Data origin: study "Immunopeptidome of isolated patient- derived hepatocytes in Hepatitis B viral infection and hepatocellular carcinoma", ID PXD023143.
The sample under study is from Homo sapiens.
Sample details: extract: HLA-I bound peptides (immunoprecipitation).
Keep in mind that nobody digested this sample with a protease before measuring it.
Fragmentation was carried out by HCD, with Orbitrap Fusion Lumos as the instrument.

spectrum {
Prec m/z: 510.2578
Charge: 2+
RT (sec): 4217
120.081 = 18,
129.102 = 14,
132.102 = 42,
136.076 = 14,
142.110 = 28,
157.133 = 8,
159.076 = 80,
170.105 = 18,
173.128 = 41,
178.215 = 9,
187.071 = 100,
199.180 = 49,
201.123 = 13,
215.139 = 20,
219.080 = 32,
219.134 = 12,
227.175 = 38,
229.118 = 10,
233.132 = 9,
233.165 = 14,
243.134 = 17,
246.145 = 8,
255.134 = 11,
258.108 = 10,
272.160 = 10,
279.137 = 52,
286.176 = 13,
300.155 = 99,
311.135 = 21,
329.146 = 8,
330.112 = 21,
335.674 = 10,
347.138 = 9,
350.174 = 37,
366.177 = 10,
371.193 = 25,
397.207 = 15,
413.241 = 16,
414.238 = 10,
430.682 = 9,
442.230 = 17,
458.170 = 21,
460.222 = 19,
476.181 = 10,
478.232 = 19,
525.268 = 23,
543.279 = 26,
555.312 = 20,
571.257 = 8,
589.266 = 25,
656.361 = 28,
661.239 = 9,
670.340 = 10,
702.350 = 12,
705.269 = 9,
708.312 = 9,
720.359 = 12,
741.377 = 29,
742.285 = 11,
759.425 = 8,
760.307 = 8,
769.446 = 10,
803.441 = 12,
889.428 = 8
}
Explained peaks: y1+ = 132.102; a2+ = 159.076; b2+ = 187.071; LL-CO internal = 199.180; y2-CH4SO+ = 215.139; AM(ox) internal = 219.080; LL internal = 227.175; LE internal = 243.134; EQ internal = 258.108; a3+ = 272.160; y2+ = 279.137; y3-CH4SO+ = 286.176; b3+ = 300.155; EQA-H2O internal = 311.135; EQA internal = 329.146; QAM(ox) internal = 347.138; y3+ = 350.174; LEQ internal = 371.193; b4+ = 413.241; LEQA internal = 442.230; y4-H2O+ = 460.222; EQAM(ox) internal = 476.181; y4+ = 478.232; y5-CH4SO+ = 543.279; y5-H2O+ = 589.266; y6-CH4SO+ = 656.361; b6+ = 670.340; y6-H2O+ = 702.350; y6+ = 720.359; b7+ = 741.377; y7-CH4SO+ = 769.446
Best match: DALLEQAM(ox)I
Match confidence: 0.99
Theoretical neutral mass: 1018.5005 Da
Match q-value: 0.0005
Organism: Homo sapiens
Measured neutral mass: 1018.501 Da
Residues whose order the peaks leave open: D1-A2